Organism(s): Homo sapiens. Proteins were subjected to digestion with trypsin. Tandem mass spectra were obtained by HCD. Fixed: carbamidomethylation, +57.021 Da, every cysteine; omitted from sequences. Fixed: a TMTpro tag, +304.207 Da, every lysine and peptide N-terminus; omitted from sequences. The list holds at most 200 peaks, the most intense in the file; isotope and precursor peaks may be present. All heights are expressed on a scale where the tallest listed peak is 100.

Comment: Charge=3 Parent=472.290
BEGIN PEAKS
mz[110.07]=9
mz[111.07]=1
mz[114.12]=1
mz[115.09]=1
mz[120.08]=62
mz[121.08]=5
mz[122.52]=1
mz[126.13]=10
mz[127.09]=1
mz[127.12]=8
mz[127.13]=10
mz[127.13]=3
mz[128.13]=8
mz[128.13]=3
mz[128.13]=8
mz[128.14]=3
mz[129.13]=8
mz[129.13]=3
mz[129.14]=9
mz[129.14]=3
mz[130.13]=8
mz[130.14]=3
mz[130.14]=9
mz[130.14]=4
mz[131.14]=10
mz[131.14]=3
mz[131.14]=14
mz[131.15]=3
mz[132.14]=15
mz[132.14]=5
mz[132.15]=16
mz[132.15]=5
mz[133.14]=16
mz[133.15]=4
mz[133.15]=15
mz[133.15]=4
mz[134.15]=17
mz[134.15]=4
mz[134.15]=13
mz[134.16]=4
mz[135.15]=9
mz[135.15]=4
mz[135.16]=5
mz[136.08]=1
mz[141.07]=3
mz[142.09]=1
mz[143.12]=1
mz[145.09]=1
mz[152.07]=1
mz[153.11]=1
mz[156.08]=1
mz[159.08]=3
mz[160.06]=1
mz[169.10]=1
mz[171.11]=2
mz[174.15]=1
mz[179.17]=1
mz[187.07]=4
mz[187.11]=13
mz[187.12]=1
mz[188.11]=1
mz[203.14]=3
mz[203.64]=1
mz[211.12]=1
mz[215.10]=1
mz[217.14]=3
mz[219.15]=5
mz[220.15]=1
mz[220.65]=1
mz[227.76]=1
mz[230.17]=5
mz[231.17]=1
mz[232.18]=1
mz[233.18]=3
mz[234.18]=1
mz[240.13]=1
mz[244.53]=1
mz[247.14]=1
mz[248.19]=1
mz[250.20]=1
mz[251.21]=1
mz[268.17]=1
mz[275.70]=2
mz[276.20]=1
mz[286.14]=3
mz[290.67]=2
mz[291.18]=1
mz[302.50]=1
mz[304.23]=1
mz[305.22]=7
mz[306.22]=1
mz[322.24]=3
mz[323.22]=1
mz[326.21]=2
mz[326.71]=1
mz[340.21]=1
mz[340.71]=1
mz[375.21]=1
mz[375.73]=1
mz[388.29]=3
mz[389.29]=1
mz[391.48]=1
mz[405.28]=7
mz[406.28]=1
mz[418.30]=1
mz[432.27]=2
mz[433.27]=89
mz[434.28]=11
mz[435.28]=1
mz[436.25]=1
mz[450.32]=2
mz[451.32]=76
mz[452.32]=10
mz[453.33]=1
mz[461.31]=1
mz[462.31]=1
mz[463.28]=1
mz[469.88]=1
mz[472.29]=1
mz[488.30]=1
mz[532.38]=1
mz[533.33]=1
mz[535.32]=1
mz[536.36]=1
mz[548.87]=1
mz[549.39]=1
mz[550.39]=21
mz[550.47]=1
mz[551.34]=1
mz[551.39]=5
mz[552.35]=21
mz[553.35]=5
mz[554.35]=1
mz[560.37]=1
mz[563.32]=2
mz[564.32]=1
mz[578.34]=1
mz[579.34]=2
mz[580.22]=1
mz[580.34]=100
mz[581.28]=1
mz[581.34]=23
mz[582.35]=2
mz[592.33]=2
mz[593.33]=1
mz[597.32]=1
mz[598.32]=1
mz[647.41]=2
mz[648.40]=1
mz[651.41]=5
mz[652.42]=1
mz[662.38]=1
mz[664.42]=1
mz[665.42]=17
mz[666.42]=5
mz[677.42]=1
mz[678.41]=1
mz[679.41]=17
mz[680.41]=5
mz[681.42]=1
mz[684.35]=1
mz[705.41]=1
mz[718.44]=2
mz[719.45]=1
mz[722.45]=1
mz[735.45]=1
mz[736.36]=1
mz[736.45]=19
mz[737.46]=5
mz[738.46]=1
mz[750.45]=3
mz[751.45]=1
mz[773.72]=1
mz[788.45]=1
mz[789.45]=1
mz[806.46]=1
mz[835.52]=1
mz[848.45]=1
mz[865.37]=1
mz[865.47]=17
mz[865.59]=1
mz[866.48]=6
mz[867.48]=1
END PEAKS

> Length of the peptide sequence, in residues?
Residue count: 7.

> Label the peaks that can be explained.
451.32 y1 +K | 550.39 y2 +V | 275.70 y2(2+) | 665.42 y3 +D | 736.45 y4 +A | 835.52 y5 +V | 433.27 b1 +Q | 580.34 b2 +F | 679.41 b3 +V | 750.45 b4 +A | 865.47 b5 +D | 532.38 y2-H2O | 647.41 y3-H2O | 718.44 y4-H2O | 563.32 b2-NH3 | 662.38 b3-NH3 | 848.45 b5-NH3 | 405.28 a1 | 552.35 a2 | 651.41 a3 | 722.45 a4 | 472.29 precursor(3+) | 143.12 internal VA-CO | 159.08 internal AD-CO | 171.11 internal VA | 187.07 internal AD | 187.11 internal DV-CO | 215.10 internal DV | 219.15 internal FV-CO | 247.14 internal FV | 286.14 internal VAD | 120.08 F immonium | 305.22 intact tag | 126.13 tag reporter | 127.12 tag reporter | 127.13 tag reporter | 127.13 tag reporter | 128.13 tag reporter | 128.13 tag reporter | 128.13 tag reporter | 128.14 tag reporter | 129.13 tag reporter | 129.13 tag reporter | 129.14 tag reporter | 129.14 tag reporter | 130.13 tag reporter | 130.14 tag reporter | 130.14 tag reporter | 130.14 tag reporter | 131.14 tag reporter | 131.14 tag reporter | 131.14 tag reporter | 131.15 tag reporter | 132.14 tag reporter | 132.14 tag reporter | 132.15 tag reporter | 132.15 tag reporter | 133.14 tag reporter | 133.15 tag reporter | 133.15 tag reporter | 133.15 tag reporter | 134.15 tag reporter | 134.15 tag reporter | 134.15 tag reporter | 134.16 tag reporter | 135.15 tag reporter | 135.15 tag reporter | 135.16 tag reporter | 121.08 F immonium isotope | 188.11 internal DV-CO isotope | 220.15 internal FV-CO isotope | 276.20 y2(2+) isotope | 306.22 intact tag isotope | 406.28 a1 isotope | 434.28 b1 isotope | 435.28 b1 2nd isotope | 452.32 y1 isotope | 453.33 y1 2nd isotope | 551.39 y2 isotope | 553.35 a2 isotope | 554.35 a2 2nd isotope | 564.32 b2-NH3 isotope | 581.34 b2 isotope | 582.35 b2 2nd isotope | 648.40 y3-H2O isotope | 652.42 a3 isotope | 666.42 y3 isotope | 680.41 b3 isotope | 681.42 b3 2nd isotope | 719.45 y4-H2O isotope | 737.46 y4 isotope | 738.46 y4 2nd isotope | 751.45 b4 isotope | 866.48 b5 isotope | 867.48 b5 2nd isotope

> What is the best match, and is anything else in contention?
QFVADVK - secure

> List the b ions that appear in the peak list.
b1, b2, b3, b4 and b5.

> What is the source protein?
Protein SGT1 homolog (SUGT1, Q9Y2Z0), residues 268 to 274.